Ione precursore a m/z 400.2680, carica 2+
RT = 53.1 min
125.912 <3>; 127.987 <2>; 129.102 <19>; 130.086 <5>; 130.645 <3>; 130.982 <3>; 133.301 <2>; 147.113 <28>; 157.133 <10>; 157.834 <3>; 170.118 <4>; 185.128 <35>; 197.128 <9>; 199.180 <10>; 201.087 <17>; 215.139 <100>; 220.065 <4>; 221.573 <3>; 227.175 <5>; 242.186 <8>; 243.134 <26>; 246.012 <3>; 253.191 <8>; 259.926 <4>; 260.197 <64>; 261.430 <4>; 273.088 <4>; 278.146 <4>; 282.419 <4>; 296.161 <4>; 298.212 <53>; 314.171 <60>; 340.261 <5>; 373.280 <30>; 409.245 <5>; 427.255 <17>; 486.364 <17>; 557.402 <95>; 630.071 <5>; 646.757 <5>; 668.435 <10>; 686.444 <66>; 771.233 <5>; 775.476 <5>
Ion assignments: 147.113 is y1, 260.197 is y2, 373.280 is y3, 486.364 is y4, 557.402 is y5, 686.444 is y6, 243.134 is b2, 314.171 is b3, 427.255 is b4, 129.102 is y1-H2O, 130.086 is y1-NH3, 242.186 is y2-H2O, 668.435 is y6-H2O, 296.161 is b3-H2O, 409.245 is b4-H2O, 215.139 is a2, 157.133 is int. AL-CO, 185.128 is int. AL, 199.180 is int. LL-CO, 201.087 is int. EA, 227.175 is int. LL, 298.212 is int. ALL, 340.261 is int. LLL
Peptide: LEALLLK
Certainty: 0.99
Alternatives: nothing close
PTMs: none | Theoretical neutral mass: 798.5215 Da | Mass error: -0.1 ppm | Backbone bonds with an ion: 6 of 6 | Protein: Gas vesicle protein (THSYN_11780, A0A2K8U7J1) | Position in protein: 111-117 | Protein's organism: Candidatus Thiodictyon | Stretches of unproven order: none

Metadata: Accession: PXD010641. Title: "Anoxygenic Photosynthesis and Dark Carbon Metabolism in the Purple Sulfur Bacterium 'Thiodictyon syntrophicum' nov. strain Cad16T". organism=Candidatus Thiodictyon syntrophicum str. Cad16. The sample: strain: Cad16T; genome: GCA_002813775.1; material: cells from in situ dialysis bag culture; medium: autotrophic Pfennig's medium II; setting: Lake Cadagno chemocline, in situ. enzyme=trypsin. The spectra come from Q Exactive, and fragmentation was by HCD.